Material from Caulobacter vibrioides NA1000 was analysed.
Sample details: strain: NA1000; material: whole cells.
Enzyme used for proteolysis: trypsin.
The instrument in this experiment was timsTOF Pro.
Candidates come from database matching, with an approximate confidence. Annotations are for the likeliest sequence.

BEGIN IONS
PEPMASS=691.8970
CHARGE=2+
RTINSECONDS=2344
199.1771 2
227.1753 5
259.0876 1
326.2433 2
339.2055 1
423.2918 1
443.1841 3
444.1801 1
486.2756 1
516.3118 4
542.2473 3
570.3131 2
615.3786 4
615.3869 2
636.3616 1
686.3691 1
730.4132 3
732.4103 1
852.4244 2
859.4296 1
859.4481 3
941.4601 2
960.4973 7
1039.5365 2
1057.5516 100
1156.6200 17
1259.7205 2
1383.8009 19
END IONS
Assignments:
199.18  a2
227.18  b2
326.24  b3
423.29  b4
516.31  y4
542.25  PTEDV internal
615.38  y5
730.41  y6
859.45  y7
960.50  y8
1039.54  y9-H2O
1057.55  y9
1156.62  y10
Possible peptides:
1. ILVPTEDVVEIR (confidence 99%)
PTMs: none
Formula: C62H107N15O20
Mass error: -1.6 ppm
Matched intensity: 78%
Cleavages seen: 7 of 11
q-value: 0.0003
Source protein: Transcription termination/antitermination protein NusG (nusG, A0A0H3CCY8)
Termini: one end was not made by the enzyme
Residues the ladder does not order: V9-R12